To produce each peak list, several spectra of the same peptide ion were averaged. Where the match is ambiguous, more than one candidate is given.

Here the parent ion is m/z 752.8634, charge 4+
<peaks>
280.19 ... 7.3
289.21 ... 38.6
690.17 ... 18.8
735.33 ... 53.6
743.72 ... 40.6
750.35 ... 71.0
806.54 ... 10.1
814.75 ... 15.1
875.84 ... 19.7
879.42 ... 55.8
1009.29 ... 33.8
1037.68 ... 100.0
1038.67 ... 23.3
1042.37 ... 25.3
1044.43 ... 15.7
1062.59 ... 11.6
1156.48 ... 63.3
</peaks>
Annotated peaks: {"750.35": "y6", "1156.48": "y9", "879.42": "y7", "289.21": "y2", "1042.37": "y8"}
Match: WTHRGELGVPVTFTTGLNYENMSENR 60%; another sequence or form 40%

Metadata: Species: Escherichia coli. Precursor fragmentation: HCD. The fragment scans are low resolution (about ±0.5 m/z).